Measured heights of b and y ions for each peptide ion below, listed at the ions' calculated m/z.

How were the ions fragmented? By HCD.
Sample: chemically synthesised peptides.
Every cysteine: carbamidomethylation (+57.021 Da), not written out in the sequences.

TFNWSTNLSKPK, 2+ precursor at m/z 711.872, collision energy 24
147.113   0.05 <y1>
244.166   0.49 <y2>
249.123   0.33 <b2>
363.166   0.34 <b3>
372.261   0.09 <y3>
459.293   0.13 <y4>
530.793   0.03 <y9^2>
549.246   0.10 <b4>
572.377   0.06 <y5>
587.814   1.00 <y10^2>
636.278   0.04 <b5>
661.349   0.21 <y11^2>
686.420   0.10 <y6>
787.467   0.15 <y7>
874.499   0.69 <y8>
964.452   0.09 <b8>
1051.484   0.03 <b9>
1060.579   0.39 <y9>
1174.621   0.47 <y10>
1179.579   0.09 <b10>

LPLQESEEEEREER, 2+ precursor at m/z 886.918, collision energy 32
175.119   0.56 <y1>
211.144   0.32 <b2>
304.162   0.64 <y2>
324.228   0.09 <b3>
433.204   0.13 <y3>
452.287   0.12 <b4>
488.720   0.02 <y7^2>
553.241   0.02 <y8^2>
581.329   0.13 <b5>
589.305   0.19 <y4>
596.757   0.19 <y9^2>
661.279   0.05 <y10^2>
668.361   0.02 <b6>
718.348   0.16 <y5>
725.308   0.17 <y11^2>
781.850   0.28 <y12^2>
797.404   0.06 <b7>
799.863   0.04 <b13^2>
830.376   1.00 <y13^2>
847.390   0.14 <y6>
926.447   0.08 <b8>
976.433   0.11 <y7>
1055.489   0.05 <b9>
1105.476   0.02 <y8>
1184.532   0.04 <b10>
1192.508   0.15 <y9>
1321.550   0.06 <y10>
1340.633   0.05 <b11>
1449.609   0.06 <y11>
1469.675   0.26 <b12>
1562.693   0.06 <y12>
1598.718   0.20 <b13>

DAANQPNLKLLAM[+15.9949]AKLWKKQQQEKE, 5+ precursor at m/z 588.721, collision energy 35
148.060   0.79 <y1>
187.071   1.00 <b2>
258.108   0.16 <b3>
276.155   0.23 <y2>
372.151   0.04 <b4>
405.198   0.05 <y3>
459.238   0.04 <y7^2>
491.612   0.02 <y11^3>
500.210   0.02 <b5>
523.285   0.03 <y8^2>
533.257   0.04 <y4>
564.303   0.03 <y13^3>
587.982   0.06 <y14^3>
589.830   0.11 <b11^2>
616.325   0.06 <y9^2>
625.349   0.02 <b12^2>
625.677   0.06 <y15^3>
661.315   0.02 <y5>
663.371   0.14 <y16^3>
672.867   0.08 <y10^2>
706.070   0.03 <y17^3>
736.915   0.05 <y11^2>
743.764   0.04 <y18^3>
760.428   0.04 <b20^3>
772.433   0.06 <y12^2>
781.779   0.03 <y19^3>
814.130   0.22 <y20^3>
845.951   0.05 <y13^2>
881.469   0.10 <y14^2>
917.469   0.06 <y7>
938.011   0.05 <y15^2>
994.554   0.07 <y16^2>

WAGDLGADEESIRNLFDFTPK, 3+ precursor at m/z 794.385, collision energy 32
147.113   0.13 <y1>
244.166   1.00 <y2>
258.124   0.31 <b2>
315.145   0.04 <b3>
345.213   0.13 <y3>
430.172   0.14 <b4>
492.282   0.24 <y4>
543.256   0.03 <b5>
607.309   0.06 <y5>
798.407   0.10 <y13^2>
855.920   0.13 <y14^2>
867.461   0.03 <y7>
891.439   0.08 <y15^2>
919.950   0.64 <y16^2>
976.492   0.24 <y17^2>
1034.005   0.10 <y18^2>
1062.516   0.54 <y19^2>
1098.034   0.33 <y20^2>

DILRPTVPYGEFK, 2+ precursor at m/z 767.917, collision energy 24
147.113   0.27 <y1>
229.118   0.07 <b2>
294.181   0.92 <y2>
342.202   0.03 <b3>
398.240   0.01 <b7^2>
423.224   0.05 <y3>
446.766   0.04 <b8^2>
480.245   0.15 <y4>
498.303   0.26 <b4>
519.269   0.02 <y9^2>
556.809   0.07 <b10^2>
597.319   0.04 <y10^2>
621.330   0.10 <b11^2>
643.309   0.03 <y5>
653.861   0.10 <y11^2>
694.864   0.04 <b12^2>
696.404   0.05 <b6>
710.403   0.69 <y12^2>
740.361   0.79 <y6>
795.472   1.00 <b7>
839.430   0.03 <y7>
892.525   0.02 <b8>
1037.530   0.26 <y9>
1055.588   0.13 <b9>
1112.610   0.11 <b10>
1193.631   0.02 <y10>
1241.652   0.74 <b11>
1306.715   0.02 <y11>
1388.721   0.25 <b12>

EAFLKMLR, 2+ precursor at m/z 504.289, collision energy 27
175.119   0.15 <y1>
201.087   0.35 <b2>
274.173   0.04 <y4^2>
288.203   0.12 <y2>
330.715   0.12 <y5^2>
348.155   0.35 <b3>
404.249   1.00 <y6^2>
419.243   0.61 <y3>
439.768   0.56 <y7^2>
461.239   0.05 <b4>
547.338   0.99 <y4>
589.334   0.01 <b5>
660.423   0.59 <y5>
720.375   0.02 <b6>
807.491   0.37 <y6>
833.459   0.03 <b7>
878.528   0.02 <y7>

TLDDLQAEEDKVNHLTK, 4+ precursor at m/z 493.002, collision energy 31
147.113   0.11 <y1>
215.139   0.33 <b2>
248.160   0.29 <y2>
318.850   0.01 <y8^3>
330.166   0.09 <b3>
356.211   0.01 <y6^2>
361.245   0.10 <y3>
420.259   0.07 <y7^2>
428.558   0.02 <y11^3>
445.193   0.26 <b4>
477.772   0.11 <y8^2>
498.303   0.06 <y4>
508.939   0.03 <y13^3>
542.293   0.17 <y9^2>
547.281   0.03 <y14^3>
558.277   0.12 <b5>
585.623   0.01 <y15^3>
606.815   0.29 <y10^2>
612.346   0.15 <y5>
642.333   1.00 <y11^2>
686.336   0.03 <b6>
706.362   0.28 <y12^2>
711.415   0.14 <y6>
757.373   0.01 <b7>
762.904   0.17 <y13^2>
820.418   0.07 <y14^2>
839.510   0.06 <y7>
877.931   0.06 <y15^2>
954.537   0.06 <y8>
1083.579   0.06 <y9>
1212.622   0.02 <y10>
1283.659   0.02 <y11>

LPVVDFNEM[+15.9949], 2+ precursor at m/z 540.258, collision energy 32
166.053   1.00 <y1>
211.144   0.19 <b2>
295.096   0.10 <y2>
310.213   0.18 <b3>
409.139   0.02 <y3>
409.281   0.12 <b4>
524.308   0.20 <b5>
671.376   0.09 <b6>
785.419   0.10 <b7>
914.462   0.10 <b8>

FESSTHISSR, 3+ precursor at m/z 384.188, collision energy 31
175.119   0.46 <y1>
262.151   0.08 <y2>
277.118   0.15 <b2>
300.167   0.82 <y5^2>
349.183   0.94 <y3>
350.690   0.26 <y6^2>
394.206   0.16 <y7^2>
437.723   0.42 <y8^2>
462.267   1.00 <y4>
599.326   0.58 <y5>
700.374   0.19 <y6>
787.406   0.17 <y7>

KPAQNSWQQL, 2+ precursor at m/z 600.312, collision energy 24
132.102   0.05 <y1>
226.155   0.07 <b2>
260.160   0.42 <y2>
297.192   0.04 <b3>
388.219   0.08 <y3>
406.706   0.07 <b7^2>
425.251   0.07 <b4>
470.735   0.27 <b8^2>
534.765   0.52 <b9^2>
539.294   0.06 <b5>
574.298   0.04 <y4>
626.326   0.16 <b6>
661.330   0.01 <y5>
775.373   0.02 <y6>
812.405   0.53 <b7>
903.432   0.01 <y7>
940.464   1.00 <b8>
974.469   0.02 <y8>
1068.522   0.09 <b9>

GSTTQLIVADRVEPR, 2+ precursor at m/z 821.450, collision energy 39
145.061   0.02 <b2>
175.119   0.24 <y1>
246.108   0.02 <b3>
272.172   1.00 <y2>
347.156   0.04 <b4>
401.214   0.02 <y3>
421.728   0.01 <y7^2>
471.262   0.01 <y8^2>
475.215   0.04 <b5>
500.283   0.07 <y4>
527.804   0.01 <y9^2>
584.346   0.02 <y10^2>
588.299   0.06 <b6>
648.375   0.02 <y11^2>
656.384   0.12 <y5>
698.899   0.02 <y12^2>
701.383   0.02 <b7>
749.423   0.01 <y13^2>
792.939   0.01 <y14^2>
800.451   0.02 <b8>
842.448   0.02 <y7>
941.516   0.03 <y8>
1054.600   0.02 <y9>
1142.616   0.04 <b11>
1167.684   0.02 <y10>
1241.685   0.01 <b12>
1295.743   0.01 <y11>
1370.727   0.15 <b13>
1467.780   0.01 <b14>

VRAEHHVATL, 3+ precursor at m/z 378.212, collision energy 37
132.102   0.13 <y1>
233.150   0.03 <y2>
256.177   0.02 <b2>
297.161   0.03 <b5^2>
327.214   0.01 <b3>
365.691   0.23 <b6^2>
415.225   0.03 <b7^2>
439.230   0.01 <y8^2>
450.744   0.01 <b8^2>
456.257   0.19 <b4>
593.315   1.00 <b5>
730.374   0.09 <b6>

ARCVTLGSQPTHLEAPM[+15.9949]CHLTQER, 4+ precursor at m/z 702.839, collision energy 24
175.119   0.30 <y1>
379.703   0.09 <b7^2>
392.209   0.13 <y6^2>
423.219   0.08 <b8^2>
487.245   0.17 <b4>
487.248   0.17 <b9^2>
533.268   0.42 <y4>
535.774   0.09 <b10^2>
541.275   0.10 <b15^3>
546.589   0.38 <y13^3>
588.292   0.11 <b5>
594.268   0.32 <y9^2>
612.622   1.00 <y15^3>
629.787   0.66 <y10^2>
646.352   0.56 <y5>
654.828   0.23 <b12^2>
655.309   0.41 <y16^3>
684.319   0.17 <y17^3>
701.376   0.21 <b6>
711.370   0.35 <b13^2>
721.668   0.19 <b19^3>
750.850   0.46 <y12^2>
758.398   0.18 <b7>
759.363   0.22 <b20^3>
775.891   0.37 <b14^2>
783.411   0.16 <y6>
811.409   0.39 <b15^2>
819.380   0.45 <y13^2>
845.430   0.28 <b8>
869.904   0.12 <y14^2>
878.746   0.17 <b23^3>
918.430   0.94 <y15^2>
933.453   0.20 <b17^2>
943.441   0.10 <y7>
973.488   0.61 <b9>
982.459   0.11 <y16^2>
1171.589   0.12 <b11>
1187.530   0.09 <y9>
1258.567   0.08 <y10>

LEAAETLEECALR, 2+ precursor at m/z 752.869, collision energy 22
175.119   0.23 <y1>
243.134   0.58 <b2>
288.203   0.12 <y2>
314.171   0.48 <b3>
359.240   0.12 <y3>
385.208   0.34 <b4>
496.247   0.07 <y8^2>
514.251   0.42 <b5>
519.271   0.27 <y4>
560.769   0.05 <y9^2>
596.287   0.07 <y10^2>
615.298   0.28 <b6>
631.806   0.40 <y11^2>
648.313   0.44 <y5>
696.327   0.13 <y12^2>
728.383   0.27 <b7>
777.356   1.00 <y6>
857.425   0.19 <b8>
890.440   0.60 <y7>
986.468   0.13 <b9>
991.488   1.00 <y8>
1120.530   0.67 <y9>
1146.498   0.05 <b10>
1191.567   0.39 <y10>
1217.535   0.07 <b11>
1262.604   0.65 <y11>
1330.620   0.10 <b12>
1391.647   0.01 <y12>